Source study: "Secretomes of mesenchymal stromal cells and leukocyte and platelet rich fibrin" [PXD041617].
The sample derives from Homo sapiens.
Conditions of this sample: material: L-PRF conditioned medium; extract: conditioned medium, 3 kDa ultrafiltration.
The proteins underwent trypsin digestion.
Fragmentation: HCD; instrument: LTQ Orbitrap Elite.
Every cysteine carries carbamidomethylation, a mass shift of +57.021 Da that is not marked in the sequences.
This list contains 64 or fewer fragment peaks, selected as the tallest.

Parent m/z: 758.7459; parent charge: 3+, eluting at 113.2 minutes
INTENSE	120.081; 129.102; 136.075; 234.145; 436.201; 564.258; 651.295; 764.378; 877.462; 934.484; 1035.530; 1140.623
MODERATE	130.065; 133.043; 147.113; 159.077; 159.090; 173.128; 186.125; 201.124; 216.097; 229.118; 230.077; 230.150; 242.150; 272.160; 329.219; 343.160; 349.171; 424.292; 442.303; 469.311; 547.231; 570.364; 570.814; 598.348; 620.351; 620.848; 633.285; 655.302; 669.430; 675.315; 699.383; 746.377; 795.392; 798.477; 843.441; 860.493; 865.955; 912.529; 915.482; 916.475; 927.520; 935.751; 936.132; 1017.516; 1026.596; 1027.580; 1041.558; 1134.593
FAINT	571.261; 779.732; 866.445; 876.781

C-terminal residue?
Lysine, symbol K.

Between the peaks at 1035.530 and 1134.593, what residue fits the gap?
Here the gap is 99.063, a match for valine (V) with its residue mass of 99.068.

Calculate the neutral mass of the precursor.
2273.216 Da, obtained as 3 × (m/z − 1.00728).

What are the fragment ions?
1035.530 (y10), 651.295 (y6), 764.378 (y7), 934.484 (y9), 129.102 (y1-H2O), 1140.623 (b10), 436.201 (y4), 234.145 (y2), 564.258 (y5), 877.462 (y8), 570.364 (b5), 201.124 (b2), 1026.596 (b9), 669.430 (b6), 798.477 (b7), 272.160 (TGL internal), 173.128 (a2), 230.077 (DN internal), 570.814 (b10^2), 699.383 (b13^2), 230.150 (TK internal), 242.150 (LQ internal), 349.171 (y3), 547.231 (y5-NH3), 147.113 (y1), 229.118 (VE internal), 916.475 (y9-H2O), 746.377 (y7-H2O), 1017.516 (y10-H2O), 343.160 (LDN internal), 620.848 (b11^2 M+1), 216.097 (SQ internal), 424.292 (b4-H2O), 442.303 (b4), 159.077 (TG internal), 633.285 (y6-H2O), 620.351 (b11^2), 329.219 (b3), 1134.593 (y11), 469.311 (KLQV internal)

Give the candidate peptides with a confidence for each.
VTKLQVELDNVTGLLSQSDSK
Reliability: 99%
Not ruled out: n/a

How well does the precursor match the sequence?
Taking 758.7444 as the calculated m/z, the error equals +1.9 ppm.

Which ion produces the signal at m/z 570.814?
m/z 570.814, ion b10^2, the first 10 residues (VTKLQVELDN), charge 2+.

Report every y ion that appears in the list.
y1, y2, y3, y4, y5, y6, y7, y8, y9, y10 and y11.

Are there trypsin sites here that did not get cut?
1; cleavage was missed after K3.